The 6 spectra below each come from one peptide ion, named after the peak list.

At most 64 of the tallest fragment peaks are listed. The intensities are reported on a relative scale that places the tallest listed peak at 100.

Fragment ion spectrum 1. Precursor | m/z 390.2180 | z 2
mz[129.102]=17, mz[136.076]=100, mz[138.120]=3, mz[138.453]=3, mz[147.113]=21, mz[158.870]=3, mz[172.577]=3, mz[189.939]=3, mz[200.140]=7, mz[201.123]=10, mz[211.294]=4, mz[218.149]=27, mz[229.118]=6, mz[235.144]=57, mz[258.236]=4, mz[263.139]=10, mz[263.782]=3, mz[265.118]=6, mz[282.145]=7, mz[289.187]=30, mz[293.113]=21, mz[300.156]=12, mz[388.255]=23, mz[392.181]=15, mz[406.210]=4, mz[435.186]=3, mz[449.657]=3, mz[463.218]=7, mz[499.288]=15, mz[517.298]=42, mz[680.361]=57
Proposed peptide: VYEVAAK
Est. probability: 99%
Mass error: -1.4 ppm
Matched peaks:
| m/z | ion |
|---|---|
| 147.11 | y1 |
| 218.15 | y2 |
| 289.19 | y3 |
| 388.26 | y4 |
| 517.30 | y5 |
| 680.36 | y6 |
| 263.14 | b2 |
| 392.18 | b3 |
| 129.10 | y1-H2O |
| 200.14 | y2-H2O |
| 201.12 | y2-NH3 |
| 499.29 | y5-H2O |
| 235.14 | a2 |
| 229.12 | internal EV |
| 265.12 | internal YE-CO |
| 282.15 | internal EVA-H2O |
| 293.11 | internal YE |
| 300.16 | internal EVA |
| 463.22 | internal YEVA |
| 136.08 | imm Y |

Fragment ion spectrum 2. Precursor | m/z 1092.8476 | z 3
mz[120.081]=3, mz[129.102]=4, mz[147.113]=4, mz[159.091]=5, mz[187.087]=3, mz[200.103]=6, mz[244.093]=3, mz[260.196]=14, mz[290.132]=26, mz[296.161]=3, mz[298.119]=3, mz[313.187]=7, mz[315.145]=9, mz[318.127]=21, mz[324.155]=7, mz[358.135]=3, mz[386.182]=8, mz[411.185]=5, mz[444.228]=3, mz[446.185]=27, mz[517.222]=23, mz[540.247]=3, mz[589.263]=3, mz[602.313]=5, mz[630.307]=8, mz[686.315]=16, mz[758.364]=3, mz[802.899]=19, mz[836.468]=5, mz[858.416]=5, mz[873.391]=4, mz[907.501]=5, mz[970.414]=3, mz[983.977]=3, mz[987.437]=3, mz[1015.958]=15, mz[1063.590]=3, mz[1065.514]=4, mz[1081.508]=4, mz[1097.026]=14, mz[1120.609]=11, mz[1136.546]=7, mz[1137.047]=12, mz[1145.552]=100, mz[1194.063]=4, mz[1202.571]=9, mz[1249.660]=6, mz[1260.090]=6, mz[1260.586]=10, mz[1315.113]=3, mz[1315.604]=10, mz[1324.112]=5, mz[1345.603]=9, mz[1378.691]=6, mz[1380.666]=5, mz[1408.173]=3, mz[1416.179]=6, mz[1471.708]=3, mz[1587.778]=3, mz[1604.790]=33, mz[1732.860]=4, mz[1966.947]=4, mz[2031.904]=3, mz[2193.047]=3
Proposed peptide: MWQALQDNPPESFQPEEEGGVAARYADLK
Est. probability: 99%
Mass error: +0.5 ppm
Matched peaks:
| m/z | ion |
|---|---|
| 147.11 | y1 |
| 260.20 | y2 |
| 836.47 | y7 |
| 907.50 | y8 |
| 1063.59 | y10 |
| 1120.61 | y11 |
| 1249.66 | y12 |
| 1378.69 | y13 |
| 1604.79 | y15 |
| 802.90 | y15^2 |
| 1732.86 | y16 |
| 1966.95 | y18 |
| 983.98 | y18^2 |
| 2193.05 | y20 |
| 1097.03 | y20^2 |
| 1145.55 | y21^2 |
| 1202.57 | y22^2 |
| 1260.09 | y23^2 |
| 1324.11 | y24^2 |
| 1380.67 | y25^2 |
| 1416.18 | y26^2 |
| 318.13 | b2 |
| 446.19 | b3 |
| 517.22 | b4 |
| 630.31 | b5 |
| 758.36 | b6 |
| 873.39 | b7 |
| 987.44 | b8 |
| 129.10 | y1-H2O |
| 296.16 | y5-H2O^2 |
| 1587.78 | y15-NH3 |
| 858.42 | y16-NH3^2 |
| 1136.55 | y21-H2O^2 |
| 1137.05 | y21-NH3^2 |
| 1194.06 | y22-NH3^2 |
| 1315.11 | y24-H2O^2 |
| 1315.60 | y24-NH3^2 |
| 970.41 | b8-NH3 |
| 290.13 | a2 |
| 602.31 | a5 |
| 200.10 | internal QA |
| 244.09 | internal QD |
| 313.19 | internal QAL |
| 315.15 | internal WQ |
| 324.16 | internal PPE |
| 358.14 | internal QDN |
| 386.18 | internal WQA |
| 411.19 | internal PPES |
| 589.26 | internal PESFQ |
| 686.32 | internal PPESFQ |
| 120.08 | imm F |
| 159.09 | imm W |
| 1260.59 | y23^2 13C |

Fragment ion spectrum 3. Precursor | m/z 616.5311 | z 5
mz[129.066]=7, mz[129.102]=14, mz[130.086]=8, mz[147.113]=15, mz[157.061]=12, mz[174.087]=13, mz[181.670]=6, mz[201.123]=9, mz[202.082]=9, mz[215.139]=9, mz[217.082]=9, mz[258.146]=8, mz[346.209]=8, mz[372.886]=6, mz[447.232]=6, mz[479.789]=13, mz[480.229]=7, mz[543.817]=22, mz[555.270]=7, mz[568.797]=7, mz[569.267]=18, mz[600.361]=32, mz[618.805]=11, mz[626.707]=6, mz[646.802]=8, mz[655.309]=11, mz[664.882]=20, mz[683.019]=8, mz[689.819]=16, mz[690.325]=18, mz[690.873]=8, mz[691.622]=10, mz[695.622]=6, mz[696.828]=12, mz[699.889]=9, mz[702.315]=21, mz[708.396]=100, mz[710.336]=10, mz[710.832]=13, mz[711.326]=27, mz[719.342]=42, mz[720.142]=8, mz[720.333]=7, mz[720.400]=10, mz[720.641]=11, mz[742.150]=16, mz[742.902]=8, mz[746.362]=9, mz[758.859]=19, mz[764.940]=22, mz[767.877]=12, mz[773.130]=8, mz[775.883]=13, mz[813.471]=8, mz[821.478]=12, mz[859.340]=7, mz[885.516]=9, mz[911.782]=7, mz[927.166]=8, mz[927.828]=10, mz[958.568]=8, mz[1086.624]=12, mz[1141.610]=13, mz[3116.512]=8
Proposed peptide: NSVDEIQRHTEQLLSEIQTLRELAQK
Est. probability: 90%
Mass error: +2.8 ppm
Matched peaks:
| m/z | ion |
|---|---|
| 147.11 | y1 |
| 346.21 | y3 |
| 958.57 | y8 |
| 479.79 | y8^2 |
| 1086.62 | y9 |
| 543.82 | y9^2 |
| 600.36 | y10^2 |
| 664.88 | y11^2 |
| 708.40 | y12^2 |
| 764.94 | y13^2 |
| 821.48 | y14^2 |
| 885.52 | y15^2 |
| 202.08 | b2 |
| 655.31 | b11^2 |
| 719.34 | b12^2 |
| 775.88 | b13^2 |
| 129.10 | y1-H2O |
| 130.09 | y1-NH3 |
| 258.15 | y2-NH3 |
| 699.89 | y12-NH3^2 |
| 646.80 | b11-NH3^2 |
| 710.34 | b12-H2O^2 |
| 710.83 | b12-NH3^2 |
| 174.09 | a2 |
| 201.12 | internal LS |
| 215.14 | internal TL |
| 217.08 | internal SE |

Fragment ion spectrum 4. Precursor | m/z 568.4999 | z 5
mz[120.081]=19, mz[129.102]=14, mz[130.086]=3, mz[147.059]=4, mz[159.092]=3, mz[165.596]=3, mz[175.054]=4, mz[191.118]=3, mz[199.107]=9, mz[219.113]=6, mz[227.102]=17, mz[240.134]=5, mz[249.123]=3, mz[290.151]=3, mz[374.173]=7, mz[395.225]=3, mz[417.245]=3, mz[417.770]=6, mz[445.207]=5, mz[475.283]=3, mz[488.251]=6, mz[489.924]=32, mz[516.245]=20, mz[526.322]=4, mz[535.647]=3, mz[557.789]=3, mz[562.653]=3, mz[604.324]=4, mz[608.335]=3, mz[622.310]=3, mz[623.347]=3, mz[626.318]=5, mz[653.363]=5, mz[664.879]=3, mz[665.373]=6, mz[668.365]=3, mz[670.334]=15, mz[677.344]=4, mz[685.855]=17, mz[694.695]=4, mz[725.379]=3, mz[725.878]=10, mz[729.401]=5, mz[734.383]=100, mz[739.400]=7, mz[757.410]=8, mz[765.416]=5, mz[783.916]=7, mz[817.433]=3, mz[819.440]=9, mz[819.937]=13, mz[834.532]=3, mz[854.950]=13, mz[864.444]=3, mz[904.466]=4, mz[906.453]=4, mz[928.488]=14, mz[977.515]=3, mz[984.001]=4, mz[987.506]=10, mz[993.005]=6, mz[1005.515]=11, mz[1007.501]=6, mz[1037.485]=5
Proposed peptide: EKLDLSAPEFAAVPYEEDRVRIYK
Est. probability: 90%
Mass error: +1.1 ppm
Matched peaks:
| m/z | ion |
|---|---|
| 834.53 | y6 |
| 417.77 | y6^2 |
| 475.28 | y7^2 |
| 604.32 | y9^2 |
| 685.86 | y10^2 |
| 734.38 | y11^2 |
| 489.92 | y11^3 |
| 783.92 | y12^2 |
| 819.44 | y13^2 |
| 854.95 | y14^2 |
| 928.49 | y15^2 |
| 993.01 | y16^2 |
| 694.70 | y17^3 |
| 757.41 | b7 |
| 129.10 | y1-H2O |
| 130.09 | y1-NH3 |
| 725.38 | y11-H2O^2 |
| 984.00 | y16-H2O^2 |
| 240.13 | b2-H2O |
| 668.37 | b6-H2O |
| 739.40 | b7-H2O |
| 725.88 | b14-H2O^2 |
| 191.12 | internal FA-CO |
| 199.11 | internal PE-CO |
| 219.11 | internal FA |
| 227.10 | internal PE |
| 290.15 | internal FAA |
| 374.17 | internal PEF |
| 445.21 | internal APEF |
| 516.25 | internal PEFAA |
| 120.08 | imm F |
| 819.94 | y13^2 13C |

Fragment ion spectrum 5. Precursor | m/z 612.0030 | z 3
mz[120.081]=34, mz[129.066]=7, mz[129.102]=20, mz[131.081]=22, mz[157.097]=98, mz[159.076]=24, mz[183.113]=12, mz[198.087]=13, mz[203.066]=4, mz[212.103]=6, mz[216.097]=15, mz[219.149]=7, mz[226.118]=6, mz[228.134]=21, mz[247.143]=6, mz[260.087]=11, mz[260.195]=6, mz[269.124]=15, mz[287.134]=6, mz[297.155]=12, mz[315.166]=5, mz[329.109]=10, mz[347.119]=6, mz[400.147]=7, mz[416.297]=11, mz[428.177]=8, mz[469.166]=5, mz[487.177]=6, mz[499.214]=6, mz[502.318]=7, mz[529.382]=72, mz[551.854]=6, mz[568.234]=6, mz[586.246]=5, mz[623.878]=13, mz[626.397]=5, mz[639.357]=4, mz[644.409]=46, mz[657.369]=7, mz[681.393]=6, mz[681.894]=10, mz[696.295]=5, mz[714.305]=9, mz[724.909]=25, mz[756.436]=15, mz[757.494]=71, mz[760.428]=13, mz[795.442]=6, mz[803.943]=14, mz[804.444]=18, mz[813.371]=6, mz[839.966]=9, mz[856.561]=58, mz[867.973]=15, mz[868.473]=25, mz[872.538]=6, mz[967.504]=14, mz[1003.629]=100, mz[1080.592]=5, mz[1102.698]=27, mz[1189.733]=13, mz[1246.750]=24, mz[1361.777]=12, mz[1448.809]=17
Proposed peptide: VGASASDGSVFVLDLRKL
Est. probability: 90%
Mass error: -6.8 ppm
Matched peaks:
| m/z | ion |
|---|---|
| 260.20 | y2 |
| 416.30 | y3 |
| 529.38 | y4 |
| 644.41 | y5 |
| 757.49 | y6 |
| 856.56 | y7 |
| 1003.63 | y8 |
| 502.32 | y8^2 |
| 1102.70 | y9 |
| 551.85 | y9^2 |
| 1189.73 | y10 |
| 1246.75 | y11 |
| 623.88 | y11^2 |
| 1361.78 | y12 |
| 681.39 | y12^2 |
| 1448.81 | y13 |
| 724.91 | y13^2 |
| 760.43 | y14^2 |
| 803.94 | y15^2 |
| 867.97 | y17^2 |
| 157.10 | b2 |
| 228.13 | b3 |
| 315.17 | b4 |
| 626.40 | y5-H2O |
| 297.16 | b4-H2O |
| 714.31 | b9-H2O |
| 813.37 | b10-H2O |
| 129.10 | a2 |
| 129.07 | internal GA |
| 131.08 | internal AS-CO |
| 159.08 | internal AS |
| 198.09 | internal GAS-H2O |
| 203.07 | internal SD |
| 216.10 | internal GAS |
| 219.15 | internal VF-CO |
| 247.14 | internal VF |
| 260.09 | internal SDG |
| 287.13 | internal GASA |
| 347.12 | internal SDGS |
| 120.08 | imm F |
| 681.89 | y12^2 13C |
| 804.44 | y15^2 13C |
| 868.47 | y17^2 13C |

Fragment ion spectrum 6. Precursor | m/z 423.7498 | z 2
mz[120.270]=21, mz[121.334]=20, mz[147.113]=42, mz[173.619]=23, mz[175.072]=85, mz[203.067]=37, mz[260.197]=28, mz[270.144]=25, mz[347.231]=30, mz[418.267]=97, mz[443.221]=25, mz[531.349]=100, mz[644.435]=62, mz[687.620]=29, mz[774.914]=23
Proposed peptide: DSLIASLK
Est. probability: 99%
Mass error: -0.9 ppm
Matched peaks:
| m/z | ion |
|---|---|
| 147.11 | y1 |
| 260.20 | y2 |
| 347.23 | y3 |
| 418.27 | y4 |
| 531.35 | y5 |
| 644.44 | y6 |
| 203.07 | b2 |
| 175.07 | a2 |

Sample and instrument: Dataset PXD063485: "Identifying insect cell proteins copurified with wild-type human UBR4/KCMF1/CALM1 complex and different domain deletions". Sample source (organism): Trichoplusia ni. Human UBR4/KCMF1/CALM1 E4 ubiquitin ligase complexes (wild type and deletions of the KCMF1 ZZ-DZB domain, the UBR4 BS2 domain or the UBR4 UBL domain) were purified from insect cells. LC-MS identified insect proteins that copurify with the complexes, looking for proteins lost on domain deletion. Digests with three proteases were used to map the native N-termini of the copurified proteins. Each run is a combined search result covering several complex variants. Experimental condition: strain: High Five cells; material: purified recombinant human UBR4/KCMF1/CALM1 complex with copurified insect proteins; extract: HisTrap affinity and size-exclusion purification. Peptides were generated by digestion with trypsin. Instrument used: Orbitrap Exploris 480. Fragmentation used: HCD.